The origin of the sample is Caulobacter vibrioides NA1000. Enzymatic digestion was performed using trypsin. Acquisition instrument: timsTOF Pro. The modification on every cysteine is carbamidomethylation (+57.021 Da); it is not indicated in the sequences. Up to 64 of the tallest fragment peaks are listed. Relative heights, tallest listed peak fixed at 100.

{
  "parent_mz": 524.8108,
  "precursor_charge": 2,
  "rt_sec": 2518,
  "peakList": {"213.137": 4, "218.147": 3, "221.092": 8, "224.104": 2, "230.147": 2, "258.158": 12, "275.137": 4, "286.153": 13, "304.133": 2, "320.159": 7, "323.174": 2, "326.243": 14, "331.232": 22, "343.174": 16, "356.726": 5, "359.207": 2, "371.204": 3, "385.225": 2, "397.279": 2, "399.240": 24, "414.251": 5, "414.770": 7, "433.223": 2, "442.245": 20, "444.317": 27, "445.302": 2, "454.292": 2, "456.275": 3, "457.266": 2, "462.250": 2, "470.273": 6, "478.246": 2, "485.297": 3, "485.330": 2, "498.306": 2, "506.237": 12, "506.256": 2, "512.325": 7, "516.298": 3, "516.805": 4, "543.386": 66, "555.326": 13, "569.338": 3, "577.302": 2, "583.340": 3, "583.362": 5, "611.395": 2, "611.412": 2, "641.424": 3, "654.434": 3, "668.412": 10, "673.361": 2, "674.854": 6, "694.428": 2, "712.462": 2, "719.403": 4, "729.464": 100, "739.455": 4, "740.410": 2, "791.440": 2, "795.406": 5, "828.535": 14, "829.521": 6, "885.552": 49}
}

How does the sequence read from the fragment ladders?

Precursor (2+) at m/z 524.8108: neutral mass 1047.607 Da.

y ions: C-terminus first, starting mass water plus a proton (19.018):
y2 218.147: +199.129 = tentatively A + K, order unknown
y3 331.232: +113.085 = L/I
y4 444.317: +113.085 = L/I
y5 543.386: +99.069 = V
y6 729.464: +186.078 = W
y7 828.535: +99.071 = V
y8 885.552: +57.017 = G
Step from the final y ion to the whole peptide (MH+): 163.06 = Y

b ladder, read from the N-terminal end, beginning with a proton (1.007):
b2 221.092: +220.085 = tentatively G + Y, order unknown
b3 320.159: +99.067 = V
b4 506.237: +186.078 = W

These steps get as far as YGVWVLL(199.129 Da), leaving the gaps open. Leu and Ile weigh the same, so both are written L.

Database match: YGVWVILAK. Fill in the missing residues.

AK weighs 199.132, for the gap of 199.129.
Peptide mass: 1047.612 Da (calculated).

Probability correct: 0.99
Explained peaks: y6 at 729.464, y5 at 543.386, y8 at 885.552, y4 at 444.317, internal WVI at 399.240, y3 at 331.232, internal GVWV at 442.245, internal GVW at 343.174, internal VIL at 326.243, y7 at 828.535, internal VW at 286.153, internal VW-CO at 258.158, b4 at 506.237, b2 at 221.092, y7++ at 414.770, b3 at 320.159, internal WVIL at 512.325, y6-NH3++ at 356.726, p-NH3++ at 516.298, y2 at 218.147, internal VILA at 397.279, internal VWV at 385.225, a4 at 478.246, internal VWVI at 498.306